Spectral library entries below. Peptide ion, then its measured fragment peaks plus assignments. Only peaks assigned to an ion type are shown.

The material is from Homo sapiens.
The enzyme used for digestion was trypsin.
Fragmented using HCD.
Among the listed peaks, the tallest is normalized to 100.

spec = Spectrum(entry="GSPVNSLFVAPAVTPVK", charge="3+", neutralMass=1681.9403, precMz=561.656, mzs=[711.442,356.225,120.081,343.235,658.358,147.113,782.479,614.389,129.103,169.098,141.103,311.172,169.134,197.129,802.407,444.282,130.087,543.357,145.061,784.398,511.287,369.215,398.205,881.550,268.167,391.743,637.332,655.339,315.166], intensities=[100,83,63,32,25,25,24,18,16,15,13,13,13,12,11,11,10,10,9,9,8,8,8,8,7,6,6,6,6], ion=["y_7","y_7^2","immonium F","y_3","int. PVNSLF","y_1","y_8","y_6","y_1-18","int. AP","int. AP-28","int. PVN","int. PV-28","int. PV","b_8","y_4","y_1-17","y_5","b_2","b_8-18","int. PVNSL","int. PAVT","int. SPVN","y_9","int. VAP","y_8^2","b_7-18","b_7","int. NSL"])
Assignment confidence: confident, 99%